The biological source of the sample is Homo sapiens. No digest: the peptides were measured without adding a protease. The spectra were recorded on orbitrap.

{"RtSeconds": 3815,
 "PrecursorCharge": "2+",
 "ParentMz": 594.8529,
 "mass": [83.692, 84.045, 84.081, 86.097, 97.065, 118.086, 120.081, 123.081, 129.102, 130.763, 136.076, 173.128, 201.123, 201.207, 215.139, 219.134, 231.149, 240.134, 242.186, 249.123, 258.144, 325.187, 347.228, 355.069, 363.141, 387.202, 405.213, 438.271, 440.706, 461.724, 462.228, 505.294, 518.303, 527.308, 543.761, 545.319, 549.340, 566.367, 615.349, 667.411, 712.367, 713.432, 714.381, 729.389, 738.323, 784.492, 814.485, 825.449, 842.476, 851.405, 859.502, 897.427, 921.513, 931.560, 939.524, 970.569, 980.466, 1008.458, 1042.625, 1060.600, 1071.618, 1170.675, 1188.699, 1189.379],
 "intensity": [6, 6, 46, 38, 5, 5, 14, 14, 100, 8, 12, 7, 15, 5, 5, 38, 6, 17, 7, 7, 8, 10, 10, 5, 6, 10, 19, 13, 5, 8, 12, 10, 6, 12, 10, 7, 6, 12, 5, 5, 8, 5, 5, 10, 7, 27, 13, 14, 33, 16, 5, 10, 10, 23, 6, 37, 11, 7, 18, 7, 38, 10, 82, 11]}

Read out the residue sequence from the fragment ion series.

The precursor, m/z 594.8529 with charge state 2+, has neutral mass 1187.691 Da.

y ions read from the C-terminal end; the starting point is water plus a proton (19.018):
y1 118.086: +99.068 = V
y2 219.134: +101.048 = T
y3 347.228: +128.094 = K
y ion 784.492: +437.264 = residues left unassigned
y ion 931.560: +147.068 = F
y ion 1060.600: +129.040 = E
What remains between the final y ion and the whole peptide (MH+)? 128.10 = K

b ladder, starting at 1.007 for a proton, read from the N-terminus:
b2 258.144: +257.137 = a gap that fits E + K, or R + T (order open)
b3 405.213: +147.069 = F
b5 615.349: +210.136 = a gap that fits L/I + P (order open)
b6 729.389: +114.040 = N
b7 842.476: +113.087 = L/I
b8 970.569: +128.093 = K
b9 1071.618: +101.049 = T
From the last b ion up to MH+ less water: 99.07 = V

The steps fix KEF[gap 210.136]NLKTV, where a mass stands for residues that they leave open. Read L as L or I.

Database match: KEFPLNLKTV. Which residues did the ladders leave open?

210.136: PL, 210.137 by calculation
The whole peptide comes to 1187.691 Da, against 1187.691 measured.

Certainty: high
Peaks accounted for: 84.045 is immonium E-H2O | 84.081 is immonium K-NH3 | 86.097 is immonium L/I | 118.086 is y1 | 120.081 is immonium F | 201.123 is y2-H2O | 219.134 is y2 | 240.134 is b2-H2O | 242.186 is internal-LK | 258.144 is b2 | 325.187 is internal-PLN | 347.228 is y3 | 387.202 is b3-H2O | 405.213 is b3 | 438.271 is internal-PLNL | 527.308 is b9-H2O²⁺ | 566.367 is internal-PLNLK | 615.349 is b5 | 667.411 is internal-PLNLKT | 712.367 is b6-NH3 | 729.389 is b6 | 784.492 is y7 | 814.485 is a7 | 825.449 is b7-NH3 | 842.476 is b7 | 931.560 is y8 | 970.569 is b8 | 1060.600 is y9 | 1071.618 is b9 | 1188.699 is p